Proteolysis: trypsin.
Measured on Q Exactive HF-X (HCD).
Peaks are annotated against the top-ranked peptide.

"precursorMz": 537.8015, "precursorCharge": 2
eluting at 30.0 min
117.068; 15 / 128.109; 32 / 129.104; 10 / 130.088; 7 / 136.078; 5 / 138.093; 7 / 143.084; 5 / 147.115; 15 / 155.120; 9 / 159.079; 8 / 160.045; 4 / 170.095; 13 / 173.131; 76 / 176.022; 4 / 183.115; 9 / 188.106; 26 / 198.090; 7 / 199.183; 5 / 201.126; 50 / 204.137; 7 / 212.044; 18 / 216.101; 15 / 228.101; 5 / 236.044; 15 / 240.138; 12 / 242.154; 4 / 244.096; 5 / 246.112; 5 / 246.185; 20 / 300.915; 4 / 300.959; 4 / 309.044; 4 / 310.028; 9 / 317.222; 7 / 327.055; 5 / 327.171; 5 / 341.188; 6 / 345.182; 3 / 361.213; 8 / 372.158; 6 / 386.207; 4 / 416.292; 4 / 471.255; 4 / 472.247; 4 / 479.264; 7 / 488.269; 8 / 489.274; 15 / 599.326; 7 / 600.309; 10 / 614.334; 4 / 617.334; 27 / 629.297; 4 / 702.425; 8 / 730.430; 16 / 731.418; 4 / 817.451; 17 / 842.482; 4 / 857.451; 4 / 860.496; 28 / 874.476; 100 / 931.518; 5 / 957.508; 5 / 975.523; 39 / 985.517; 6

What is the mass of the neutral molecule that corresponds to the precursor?
Applying (m/z − 1.00728) × 2 yields 1073.588 Da.

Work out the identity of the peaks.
{"147.115": "y(1) +K", "246.185": "y(2) +V", "361.213": "y(3) +D", "489.274": "y(4) +Q", "617.334": "y(5) +Q", "817.451": "y(7) +SI", "874.476": "y(8) +G", "975.523": "y(9) +T", "488.269": "y(9)^2", "201.126": "b(2) +VT", "345.182": "b(4) +GS", "129.104": "y(1)-18", "130.088": "y(1)-17", "472.247": "y(4)-17", "599.326": "y(5)-18", "600.309": "y(5)-17", "857.451": "y(8)-17", "957.508": "y(9)-18", "479.264": "y(9)-18^2", "183.115": "b(2)-18", "240.138": "b(3)-18", "327.171": "b(4)-18", "173.131": "a(2)", "159.079": "TG internal", "216.101": "QD-28 internal", "228.101": "TGS-18 internal", "242.154": "IQ internal", "244.096": "QD internal", "246.112": "TGS internal", "372.158": "QQD internal", "386.207": "GSIQ internal"}

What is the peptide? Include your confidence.
1) VTGSIQQDVK (very strong)

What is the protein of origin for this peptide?
Lipoprotein (CNY62_07430, A0A1D2K100, Brochothrix thermosphacta), residues 75 to 84.

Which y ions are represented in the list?
y1, y2, y3, y4, y5, y7, y8 and y9.

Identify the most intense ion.
The peak at m/z 874.476 comes from y(8), that is, the last 8 residues (GSIQQDVK), charge 1+.

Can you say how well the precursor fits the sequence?
We calculate m/z 537.7931, so the error is +15.6 ppm.